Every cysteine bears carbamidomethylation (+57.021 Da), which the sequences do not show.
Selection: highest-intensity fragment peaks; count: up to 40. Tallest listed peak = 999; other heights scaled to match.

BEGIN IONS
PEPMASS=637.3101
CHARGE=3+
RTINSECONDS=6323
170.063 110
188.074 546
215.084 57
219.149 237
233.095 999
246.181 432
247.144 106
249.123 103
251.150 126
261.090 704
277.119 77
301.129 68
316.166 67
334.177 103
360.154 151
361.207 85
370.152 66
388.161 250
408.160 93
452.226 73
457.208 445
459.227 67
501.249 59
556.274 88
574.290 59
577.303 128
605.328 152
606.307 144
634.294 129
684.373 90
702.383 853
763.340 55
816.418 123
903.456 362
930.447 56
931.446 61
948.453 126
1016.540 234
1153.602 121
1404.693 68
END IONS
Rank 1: MEFVSYHLSNPPFDVK (0.99)
Elemental formula: C89H128N20O25S; Protein match: DNA-directed RNA polymerase subunit beta (rpoB, Q1LI20); Protein positions: 72-87; Stretches of unproven order: M1-E2, V4-Y6, P12-F13, V15-K16
Peaks accounted for:
| m/z | ion |
|---|---|
| 219.149 | int FV-28 |
| 233.095 | a2 |
| 246.181 | y2 |
| 247.144 | int FV |
| 249.123 | int EF-28 |
| 251.150 | int HL |
| 261.090 | b2 |
| 277.119 | int EF |
| 301.129 | int YH |
| 316.166 | int FVS-18 |
| 334.177 | int FVS |
| 360.154 | int PFD |
| 361.207 | y3 |
| 370.152 | int SYH-18 |
| 388.161 | int SYH |
| 408.160 | b3 |
| 452.226 | int HLSN |
| 457.208 | int PPFD |
| 459.227 | int PFDV |
| 501.249 | int SYHL |
| 556.274 | int PPFDV |
| 577.303 | y10(2+) |
| 605.328 | y5 |
| 684.373 | y6-18 |
| 702.383 | y6 |
| 816.418 | y7 |
| 903.456 | y8 |
| 1016.540 | y9 |
| 1153.602 | y10 |

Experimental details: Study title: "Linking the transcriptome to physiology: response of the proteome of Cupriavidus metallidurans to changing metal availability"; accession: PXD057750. This sample is of Cupriavidus metallidurans CH34 origin. Ultrasonication, ultracentrifugation into soluble and membrane fractions, SP3 digestion with trypsin/Lys-C, C18 cleanup; 180 min nanoLC gradient, Orbitrap Exploris 480 with FAIMS, label-free. Conditions of this sample: medium: Tris-buffered mineral salt medium with sodium gluconate. The peptides result from digestion with trypsin. The peptide ions were fragmented by HCD; the mass spectrometer was Orbitrap Exploris 480.